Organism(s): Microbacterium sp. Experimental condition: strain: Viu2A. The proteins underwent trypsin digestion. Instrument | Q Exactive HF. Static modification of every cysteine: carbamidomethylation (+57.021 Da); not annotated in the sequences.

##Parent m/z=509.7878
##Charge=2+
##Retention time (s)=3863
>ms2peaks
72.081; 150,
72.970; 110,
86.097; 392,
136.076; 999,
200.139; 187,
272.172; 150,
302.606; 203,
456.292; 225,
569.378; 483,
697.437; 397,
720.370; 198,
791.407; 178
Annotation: immonium Y = 136.076 | y5 = 569.378 | y6 = 697.437 | immonium L/I = 86.097 | y4 = 456.292 | y2 = 272.172
Plausible peptides: {"TGYQLALPR": "very strong"}
PTMs: none; Theoretical neutral mass: 1017.5607 Da; From protein: 1,4-alpha-glucan branching protein GlgB (glgB, A0ACD4B1G8); Location: 662-670; Residues the ladder does not order: T1-Y3, A6-L7, P8-R9